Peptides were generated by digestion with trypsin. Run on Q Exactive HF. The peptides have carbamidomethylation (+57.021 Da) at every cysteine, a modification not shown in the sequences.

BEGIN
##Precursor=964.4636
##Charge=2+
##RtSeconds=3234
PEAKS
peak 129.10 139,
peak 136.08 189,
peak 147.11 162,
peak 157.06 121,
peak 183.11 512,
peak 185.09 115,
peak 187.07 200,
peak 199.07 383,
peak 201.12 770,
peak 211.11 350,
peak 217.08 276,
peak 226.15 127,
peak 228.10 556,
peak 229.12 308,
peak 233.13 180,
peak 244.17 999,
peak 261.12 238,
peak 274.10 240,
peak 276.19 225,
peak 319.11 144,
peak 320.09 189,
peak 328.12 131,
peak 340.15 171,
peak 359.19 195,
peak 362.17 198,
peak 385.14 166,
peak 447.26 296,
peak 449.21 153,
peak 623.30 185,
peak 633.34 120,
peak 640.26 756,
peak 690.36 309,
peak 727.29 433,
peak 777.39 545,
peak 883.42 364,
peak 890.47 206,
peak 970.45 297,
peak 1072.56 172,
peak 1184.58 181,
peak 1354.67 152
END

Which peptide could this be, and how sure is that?
EVESEGLTISPYTYDPK (99%)

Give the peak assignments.
244.17 (y2+); 201.12 (a2+); 640.26 (internal PYTYD); 883.42 (y7+); 211.11 (b2-H2O+); 229.12 (b2+); 970.45 (y8+); 274.10 (internal SEG); 362.17 (internal PYT); 359.19 (y3+); 136.08 (Imm-Y); 623.30 (y5+); 1184.58 (y10+); 340.15 (b3-H2O+); 147.11 (y1+); 449.21 (internal SPYT); 1354.67 (y12+); 129.10 (y1-H2O+); 226.15 (y2-H2O+)

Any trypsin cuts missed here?
No missed sites.